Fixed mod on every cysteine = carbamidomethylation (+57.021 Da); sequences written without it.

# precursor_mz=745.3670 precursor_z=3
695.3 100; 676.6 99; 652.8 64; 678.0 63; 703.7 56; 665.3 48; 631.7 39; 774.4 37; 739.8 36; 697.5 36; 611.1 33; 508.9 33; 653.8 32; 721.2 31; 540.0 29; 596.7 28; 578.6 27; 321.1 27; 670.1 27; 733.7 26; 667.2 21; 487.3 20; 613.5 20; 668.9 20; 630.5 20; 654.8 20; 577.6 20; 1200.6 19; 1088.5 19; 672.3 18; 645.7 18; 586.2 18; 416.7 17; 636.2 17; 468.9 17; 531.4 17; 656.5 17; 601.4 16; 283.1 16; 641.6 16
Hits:
1. R(+10.01)LK(+8.01)DQDQDEDEEEK(+8.01)EK(+8.01)R(+10.01) [99%]
PTMs: a heavy SILAC label on R1, a heavy SILAC label on K3, a heavy SILAC label on K14, a heavy SILAC label on K16 and a heavy SILAC label on R17
Chemical formula: C57[13C]30H144N14[15N]14O38
Error: +0.2 ppm
From protein: General transcription factor IIF subunit 1 (GTF2F1, P35269)
Taxon: Homo sapiens
Fragment annotation:
695.3 100 (?); 676.6 99 (?); 652.8 64 (y15 3+); 678.0 63 (?); 703.7 56 (?); 665.3 48 (?); 631.7 39 (b10 2+); 774.4 37 (b6); 739.8 36 (precursor-H2O 3+); 697.5 36 (?); 611.1 33 (?); 508.9 33 (?); 653.8 32 (?); 721.2 31 (?); 540.0 29 (?); 596.7 28 (?); 578.6 27 (?); 321.1 27 (y2); 670.1 27 (?); 733.7 26 (?); 667.2 21 (y10 2+); 487.3 20 (y7 2+); 613.5 20 (?); 668.9 20 (?); 630.5 20 (?); 654.8 20 (?); 577.6 20 (?); 1200.6 19 (y9-NH3); 1088.5 19 (y8); 672.3 18 (?); 645.7 18 (?); 586.2 18 (y4); 416.7 17 (?); 636.2 17 (?); 468.9 17 (?); 531.4 17 (b4); 656.5 17 (?); 601.4 16 (?); 283.1 16 (?); 641.6 16 (?)

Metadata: In terms of species, the sample is from Homo sapiens. The instrument used was Orbitrap Fusion. The fragment scans are low resolution (about ±0.5 m/z).